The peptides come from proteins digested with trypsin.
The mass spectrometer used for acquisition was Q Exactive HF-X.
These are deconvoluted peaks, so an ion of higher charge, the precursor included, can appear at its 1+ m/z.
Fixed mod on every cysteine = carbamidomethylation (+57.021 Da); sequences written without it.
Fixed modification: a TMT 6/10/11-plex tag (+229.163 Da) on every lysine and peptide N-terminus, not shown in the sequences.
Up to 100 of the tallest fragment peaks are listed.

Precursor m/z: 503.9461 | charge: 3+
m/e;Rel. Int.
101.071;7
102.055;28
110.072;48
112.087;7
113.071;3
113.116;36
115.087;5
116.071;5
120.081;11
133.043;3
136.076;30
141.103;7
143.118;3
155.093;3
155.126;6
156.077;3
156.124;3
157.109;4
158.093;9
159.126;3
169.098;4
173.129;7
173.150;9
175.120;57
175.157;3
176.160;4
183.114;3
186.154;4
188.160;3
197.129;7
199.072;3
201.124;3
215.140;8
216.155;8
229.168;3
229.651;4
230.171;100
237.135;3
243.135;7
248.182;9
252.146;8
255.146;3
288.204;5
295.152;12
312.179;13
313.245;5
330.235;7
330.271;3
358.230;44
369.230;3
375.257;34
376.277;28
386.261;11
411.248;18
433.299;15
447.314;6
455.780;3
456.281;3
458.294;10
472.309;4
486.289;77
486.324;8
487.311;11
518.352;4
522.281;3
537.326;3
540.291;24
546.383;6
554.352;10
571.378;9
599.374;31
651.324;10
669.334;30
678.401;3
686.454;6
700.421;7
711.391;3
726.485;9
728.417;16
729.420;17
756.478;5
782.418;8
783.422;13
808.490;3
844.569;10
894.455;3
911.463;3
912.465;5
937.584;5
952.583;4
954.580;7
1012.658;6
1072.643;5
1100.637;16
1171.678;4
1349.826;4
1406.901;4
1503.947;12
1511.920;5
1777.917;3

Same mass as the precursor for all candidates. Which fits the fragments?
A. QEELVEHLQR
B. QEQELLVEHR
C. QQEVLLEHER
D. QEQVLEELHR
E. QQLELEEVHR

Candidate E.

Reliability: almost certain
Annotated peaks:
101.07  imm Q
102.06  imm E
110.07  imm H
112.09  imm R-NH3
157.11  y1-H2O
158.09  y1-NH3
175.12  y1
230.17  cleaved tag
295.15  y2-NH3
312.18  y2
330.24  a1
358.23  b1
411.25  y3
458.29  a2
486.29  b2
522.28  y4-H2O
540.29  y4
571.38  a3
599.37  b3
651.32  y5-H2O
669.33  y5
700.42  a4
711.39  b4-NH3
728.42  b4
782.42  y6
911.46  y7